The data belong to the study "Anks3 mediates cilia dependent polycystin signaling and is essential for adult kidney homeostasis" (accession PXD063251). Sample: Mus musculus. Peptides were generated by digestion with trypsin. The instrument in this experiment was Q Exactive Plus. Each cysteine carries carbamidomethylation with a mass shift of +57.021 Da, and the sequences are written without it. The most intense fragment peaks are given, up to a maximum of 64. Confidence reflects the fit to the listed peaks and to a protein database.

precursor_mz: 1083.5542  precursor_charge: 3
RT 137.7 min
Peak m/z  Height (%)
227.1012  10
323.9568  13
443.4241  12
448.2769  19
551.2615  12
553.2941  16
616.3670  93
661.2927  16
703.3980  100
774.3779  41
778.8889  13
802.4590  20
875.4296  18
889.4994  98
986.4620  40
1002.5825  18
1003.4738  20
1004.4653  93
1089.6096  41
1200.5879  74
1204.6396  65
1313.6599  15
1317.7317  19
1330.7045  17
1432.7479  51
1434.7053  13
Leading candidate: QPESHVLTEPVLQDSGVDLDSLSVSPASTLK
Confidence: 90%
Other contenders: nothing close
Mods: none
Monoisotopic mass: 3247.6460 Da
Precursor error: -1.6 ppm
Explained intensity: 90%
From protein: Centrosomal protein of 68 kDa (Cep68, Q8C0D9)
Organism: Mus musculus
Observed mass: 3247.641 Da
Peak labels: {"227.1012": "PE internal", "448.2769": "y4", "551.2615": "b10-NH3^2", "553.2941": "PVLQD internal", "616.3670": "y6", "661.2927": "b6-NH3", "703.3980": "y7", "774.3779": "b7-NH3", "778.8889": "b14-NH3^2", "802.4590": "y8", "875.4296": "b8-NH3", "889.4994": "y9", "1002.5825": "y10", "1003.4738": "b9-H2O", "1004.4653": "b9-NH3", "1089.6096": "y11", "1200.5879": "b11-NH3", "1204.6396": "y12", "1317.7317": "y13", "1330.7045": "b12", "1432.7479": "y14"}